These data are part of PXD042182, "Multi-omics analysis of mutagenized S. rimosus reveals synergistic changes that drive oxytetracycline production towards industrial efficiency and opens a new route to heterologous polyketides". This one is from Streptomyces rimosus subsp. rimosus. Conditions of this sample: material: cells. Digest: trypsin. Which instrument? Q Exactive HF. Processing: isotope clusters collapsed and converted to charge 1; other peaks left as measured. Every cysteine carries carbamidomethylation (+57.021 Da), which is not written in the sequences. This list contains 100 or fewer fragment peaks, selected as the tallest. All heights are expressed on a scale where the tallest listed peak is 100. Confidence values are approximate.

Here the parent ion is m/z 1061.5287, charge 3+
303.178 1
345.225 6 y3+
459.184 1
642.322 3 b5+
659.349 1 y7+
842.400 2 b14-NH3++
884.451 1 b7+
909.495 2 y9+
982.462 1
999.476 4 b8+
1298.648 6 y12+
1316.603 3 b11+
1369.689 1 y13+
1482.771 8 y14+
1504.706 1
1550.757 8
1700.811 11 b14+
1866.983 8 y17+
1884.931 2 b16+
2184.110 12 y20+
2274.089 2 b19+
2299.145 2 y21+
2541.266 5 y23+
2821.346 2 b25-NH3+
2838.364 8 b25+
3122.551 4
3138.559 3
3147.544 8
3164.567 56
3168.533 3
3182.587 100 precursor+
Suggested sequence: QLREDLEDTTDRLDLAPYEHLGAADVAR
Chance of being right: 90%
Modified residues: none
Elemental formula: C135H216N40O49
Monoisotopic mass: 3181.5640 Da
Error: +0.1 ppm
Protein: SalK (SRIMR7_05920, A0ABY3YUM4)
Position in protein: 237-264
Neutral mass: 3181.564 Da